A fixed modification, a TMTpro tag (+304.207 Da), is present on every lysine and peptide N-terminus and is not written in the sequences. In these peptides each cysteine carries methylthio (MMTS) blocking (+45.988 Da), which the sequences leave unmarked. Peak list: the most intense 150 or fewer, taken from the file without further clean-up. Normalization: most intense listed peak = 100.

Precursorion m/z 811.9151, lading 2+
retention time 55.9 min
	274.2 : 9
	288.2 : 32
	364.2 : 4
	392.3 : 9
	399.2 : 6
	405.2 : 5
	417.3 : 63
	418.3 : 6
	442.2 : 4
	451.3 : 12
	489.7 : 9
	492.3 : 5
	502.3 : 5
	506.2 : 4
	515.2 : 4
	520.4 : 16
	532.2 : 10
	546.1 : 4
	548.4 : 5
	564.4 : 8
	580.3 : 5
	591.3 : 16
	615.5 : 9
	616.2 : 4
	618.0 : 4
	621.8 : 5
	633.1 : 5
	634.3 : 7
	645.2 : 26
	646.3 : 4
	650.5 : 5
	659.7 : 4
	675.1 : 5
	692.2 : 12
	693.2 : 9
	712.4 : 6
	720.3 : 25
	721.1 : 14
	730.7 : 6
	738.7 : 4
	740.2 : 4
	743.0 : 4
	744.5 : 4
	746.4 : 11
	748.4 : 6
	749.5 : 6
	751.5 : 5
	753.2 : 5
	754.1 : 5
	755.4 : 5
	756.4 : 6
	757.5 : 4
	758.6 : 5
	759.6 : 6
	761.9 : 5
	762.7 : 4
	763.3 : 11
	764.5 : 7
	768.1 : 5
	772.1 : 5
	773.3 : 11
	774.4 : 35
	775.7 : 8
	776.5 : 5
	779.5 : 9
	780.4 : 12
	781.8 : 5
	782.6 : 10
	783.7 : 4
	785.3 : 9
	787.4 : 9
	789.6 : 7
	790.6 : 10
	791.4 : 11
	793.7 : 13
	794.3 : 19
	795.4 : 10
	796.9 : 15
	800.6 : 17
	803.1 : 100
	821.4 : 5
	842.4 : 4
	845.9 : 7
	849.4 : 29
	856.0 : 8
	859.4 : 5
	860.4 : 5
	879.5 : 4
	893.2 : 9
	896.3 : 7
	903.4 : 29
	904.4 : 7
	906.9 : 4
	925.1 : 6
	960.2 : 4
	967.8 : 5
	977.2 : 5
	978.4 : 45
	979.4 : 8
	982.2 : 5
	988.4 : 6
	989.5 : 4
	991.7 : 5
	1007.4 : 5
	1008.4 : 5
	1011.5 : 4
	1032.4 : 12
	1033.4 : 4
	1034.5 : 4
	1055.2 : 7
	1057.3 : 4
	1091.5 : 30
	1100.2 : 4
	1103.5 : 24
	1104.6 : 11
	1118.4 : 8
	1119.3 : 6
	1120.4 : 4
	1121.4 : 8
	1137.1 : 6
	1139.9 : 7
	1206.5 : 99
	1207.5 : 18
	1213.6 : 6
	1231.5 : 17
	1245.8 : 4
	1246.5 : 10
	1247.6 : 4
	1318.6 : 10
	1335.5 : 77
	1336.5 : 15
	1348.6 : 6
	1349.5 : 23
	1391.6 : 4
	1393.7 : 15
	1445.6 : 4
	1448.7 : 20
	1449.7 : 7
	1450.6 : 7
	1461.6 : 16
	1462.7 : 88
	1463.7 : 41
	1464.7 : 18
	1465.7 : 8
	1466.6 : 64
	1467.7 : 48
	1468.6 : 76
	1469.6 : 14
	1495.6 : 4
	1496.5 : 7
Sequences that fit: {"SQAEEEIDEIR": "99%"}
Error: +2.3 ppm
Explained peaks:
288.2: y2
364.2: a1
392.3: b1
399.2: y3-H2O
417.3: y3
418.3: y3+i
492.3: a2
502.3: b2-H2O
515.2: y4-NH3
520.4: b2
532.2: y4
591.3: b3
645.2: y5
646.3: y5+i
692.2: a4
720.3: b4
756.4: y6-H2O
774.4: y6
803.1: parent-H2O(2+)
821.4: a5
849.4: b5
903.4: y7
904.4: y7+i
978.4: b6
979.4: b6+i
1032.4: y8
1033.4: y8+i
1091.5: b7
1103.5: y9
1104.6: y9+i
1206.5: b8
1207.5: b8+i
1213.6: y10-H2O
1231.5: y10
1318.6: b9-NH3
1335.5: b9
1336.5: b9+i
1448.7: b10
1449.7: b10+i

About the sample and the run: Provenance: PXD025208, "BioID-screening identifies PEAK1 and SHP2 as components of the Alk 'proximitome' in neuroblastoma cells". The biological source of the sample is Homo sapiens. Conditions of this sample: strain: neuroblastoma cell line expressing inducible ALK-BirA*; material: cells; extract: streptavidin pull-down of biotinylated proteins. The digest was prepared with trypsin. Fragmentation was carried out by CID, with Orbitrap Fusion Lumos as the instrument. Low-resolution MS/MS; allow 0.5 m/z on fragment masses.